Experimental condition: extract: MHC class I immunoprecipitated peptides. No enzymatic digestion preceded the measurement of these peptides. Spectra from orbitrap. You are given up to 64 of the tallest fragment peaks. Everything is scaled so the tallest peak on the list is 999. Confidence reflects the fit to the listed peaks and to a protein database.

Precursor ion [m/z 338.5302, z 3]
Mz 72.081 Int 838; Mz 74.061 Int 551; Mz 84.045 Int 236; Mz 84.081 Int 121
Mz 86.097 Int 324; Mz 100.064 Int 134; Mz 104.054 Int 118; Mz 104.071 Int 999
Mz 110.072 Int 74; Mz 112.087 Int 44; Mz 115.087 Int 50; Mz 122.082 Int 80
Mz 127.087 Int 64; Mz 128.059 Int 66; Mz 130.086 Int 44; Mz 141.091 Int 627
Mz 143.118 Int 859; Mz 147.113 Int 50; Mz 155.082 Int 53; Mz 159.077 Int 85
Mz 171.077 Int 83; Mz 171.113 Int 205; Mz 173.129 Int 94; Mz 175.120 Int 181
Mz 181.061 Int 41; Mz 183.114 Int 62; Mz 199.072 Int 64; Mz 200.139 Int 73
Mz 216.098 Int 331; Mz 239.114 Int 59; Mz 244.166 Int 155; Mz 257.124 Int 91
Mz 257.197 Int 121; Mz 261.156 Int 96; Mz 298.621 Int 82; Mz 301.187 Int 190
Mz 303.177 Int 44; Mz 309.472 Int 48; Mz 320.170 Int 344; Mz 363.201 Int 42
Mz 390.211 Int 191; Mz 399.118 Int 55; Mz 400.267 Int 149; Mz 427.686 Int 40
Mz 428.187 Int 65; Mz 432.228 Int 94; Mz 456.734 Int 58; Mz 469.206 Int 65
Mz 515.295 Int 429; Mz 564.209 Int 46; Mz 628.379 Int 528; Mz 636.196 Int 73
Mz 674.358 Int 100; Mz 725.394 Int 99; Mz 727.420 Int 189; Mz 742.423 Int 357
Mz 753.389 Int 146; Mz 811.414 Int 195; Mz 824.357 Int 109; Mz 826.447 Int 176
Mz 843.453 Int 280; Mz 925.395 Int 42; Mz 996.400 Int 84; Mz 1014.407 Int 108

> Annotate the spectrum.
y1 147.113, y1^2 74.061, y2 244.166, y3 400.267, y4 515.295, y5 628.379, y6 742.423, b2 171.113, y1-NH3 130.086, y6-NH3 725.394, y6-NH3^2 363.201, y7-NH3 826.447, b7-NH3 753.389, a2 143.118, internal-TN 216.098, imm V 72.081, imm K-NH3 84.081, imm L/I 86.097, imm R-NH3 112.087

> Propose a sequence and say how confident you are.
{"AVTNIDRPK": "99%"}
Probable co-eluting peptide: TTHEIMGPK, charge 3, m/z 338.51; its peaks: y3 301.187, y4 432.228, b4 469.206, y6 674.358, y7 811.414